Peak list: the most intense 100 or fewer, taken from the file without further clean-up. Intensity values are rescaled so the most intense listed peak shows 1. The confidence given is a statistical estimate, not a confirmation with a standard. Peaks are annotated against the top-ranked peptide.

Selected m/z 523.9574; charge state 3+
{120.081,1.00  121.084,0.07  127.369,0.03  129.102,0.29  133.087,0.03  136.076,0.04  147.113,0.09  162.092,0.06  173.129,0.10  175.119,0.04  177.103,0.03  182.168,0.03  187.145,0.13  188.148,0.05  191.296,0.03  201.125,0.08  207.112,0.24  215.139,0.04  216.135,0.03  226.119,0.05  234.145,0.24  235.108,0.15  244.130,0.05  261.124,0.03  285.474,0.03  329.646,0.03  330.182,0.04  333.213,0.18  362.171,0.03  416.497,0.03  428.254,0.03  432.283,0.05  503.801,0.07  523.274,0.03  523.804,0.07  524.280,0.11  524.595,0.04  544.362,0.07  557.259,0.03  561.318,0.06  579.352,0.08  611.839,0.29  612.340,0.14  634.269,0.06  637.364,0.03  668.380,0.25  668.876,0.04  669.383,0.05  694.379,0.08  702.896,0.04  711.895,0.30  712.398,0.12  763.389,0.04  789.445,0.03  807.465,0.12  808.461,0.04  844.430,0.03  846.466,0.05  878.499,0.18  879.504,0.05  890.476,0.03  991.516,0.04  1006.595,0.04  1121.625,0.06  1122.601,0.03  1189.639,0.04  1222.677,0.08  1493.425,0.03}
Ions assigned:
m/z 147.11: y(1)
m/z 234.15: y(2)
m/z 333.21: y(3)
m/z 432.28: y(4)
m/z 579.35: y(5)
m/z 694.38: y(6)
m/z 807.47: y(7)
m/z 878.50: y(8)
m/z 1006.60: y(9)
m/z 503.80: y(9)^2
m/z 1121.63: y(10)
m/z 561.32: y(10)^2
m/z 1222.68: y(11)
m/z 611.84: y(11)^2
m/z 668.38: y(12)^2
m/z 711.90: y(13)^2
m/z 235.11: b(2)
m/z 991.52: b(9)
m/z 129.10: y(1)-18
m/z 216.14: y(2)-18
m/z 789.45: y(7)-18
m/z 702.90: y(13)-18^2
m/z 330.18: b(3)-18
m/z 207.11: a(2)
m/z 173.13: int. SI-28
m/z 187.15: int. IT-28
m/z 201.13: int. SI
m/z 215.14: int. IT
m/z 244.13: int. DK
m/z 362.17: int. DFV
m/z 428.25: int. DKAL
m/z 120.08: imm F
m/z 121.08: imm F isotope
m/z 612.34: y(11)^2 isotope
m/z 668.88: y(12)^2 isotope
m/z 669.38: y(12)^2 2nd isotope
m/z 712.40: y(13)^2 isotope
m/z 808.46: y(7) isotope
m/z 879.50: y(8) isotope
Peptide call: FSITDKALDFVVSK
P(correct): 0.99
Error: +3.4 ppm; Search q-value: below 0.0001; Organism: Cellulophaga lytica; Order taken from the database: none

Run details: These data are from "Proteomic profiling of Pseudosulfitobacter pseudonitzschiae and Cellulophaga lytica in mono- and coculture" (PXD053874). The study's record names Cellulophaga lytica and Pseudosulfitobacter pseudonitzschiae. The sample: material: cells from agar colonies; medium: RMAR agar (1.2% agar). Protease used: trypsin. Tandem mass spectra were obtained on Orbitrap Exploris 480 by means of HCD fragmentation.